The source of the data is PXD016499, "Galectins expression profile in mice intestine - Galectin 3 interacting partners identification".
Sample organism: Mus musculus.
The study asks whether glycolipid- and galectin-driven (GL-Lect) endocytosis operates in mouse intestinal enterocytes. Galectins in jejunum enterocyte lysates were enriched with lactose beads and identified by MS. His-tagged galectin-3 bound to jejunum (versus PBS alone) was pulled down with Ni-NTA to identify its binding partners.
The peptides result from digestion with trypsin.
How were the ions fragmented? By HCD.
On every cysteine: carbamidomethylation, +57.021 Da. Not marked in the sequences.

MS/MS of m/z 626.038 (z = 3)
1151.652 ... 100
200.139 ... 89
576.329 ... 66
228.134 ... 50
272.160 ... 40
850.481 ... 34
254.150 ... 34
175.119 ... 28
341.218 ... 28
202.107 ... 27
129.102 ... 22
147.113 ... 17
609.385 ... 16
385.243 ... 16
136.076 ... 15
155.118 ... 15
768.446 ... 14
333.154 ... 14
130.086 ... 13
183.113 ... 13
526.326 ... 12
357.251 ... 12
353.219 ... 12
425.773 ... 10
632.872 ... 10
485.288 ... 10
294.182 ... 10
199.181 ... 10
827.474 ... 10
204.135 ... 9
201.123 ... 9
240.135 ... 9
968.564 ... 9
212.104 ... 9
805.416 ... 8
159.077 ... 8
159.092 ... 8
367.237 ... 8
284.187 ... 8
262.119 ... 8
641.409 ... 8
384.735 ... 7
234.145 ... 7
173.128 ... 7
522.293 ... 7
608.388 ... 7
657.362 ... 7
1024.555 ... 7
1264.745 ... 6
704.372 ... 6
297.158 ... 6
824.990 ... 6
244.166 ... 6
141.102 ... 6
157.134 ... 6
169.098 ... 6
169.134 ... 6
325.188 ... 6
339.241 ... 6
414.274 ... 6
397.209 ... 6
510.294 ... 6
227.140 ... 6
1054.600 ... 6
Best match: NLIASLIPNIADRAPIGK
How sure: firm
Modifications: none | Theoretical neutral mass: 1875.0942 Da | From protein: Neutral ceramidase (Asah2, Q9JHE3) | Location: 612-629 | Organism: Mus musculus | Precursor neutral mass: 1875.092 Da | Residues the ladder does not order: N1-L2, A4-L6, N9-I10, A11-D12, R13-A14, P15-I16
Assignments: 147.113 = y1 | 204.135 = y2 | 414.274 = y4 | 641.409 = y6 | 827.474 = y8 | 1054.600 = y10 | 1151.652 = y11 | 576.329 = y11^2+ | 1264.745 = y12 | 632.872 = y12^2+ | 768.446 = y15^2+ | 824.990 = y16^2+ | 228.134 = b2 | 341.218 = b3 | 129.102 = y1-H2O | 130.086 = y1-NH3 | 200.139 = a2 | 141.102 = AP-CO internal | 159.077 = AS internal | 169.098 = AP internal | 173.128 = SL-CO internal | 183.113 = SL-H2O internal | 201.123 = SL internal | 212.104 = PN internal | 254.150 = IAS-H2O internal | 272.160 = IAS internal | 325.188 = IPN internal | 385.243 = LIAS internal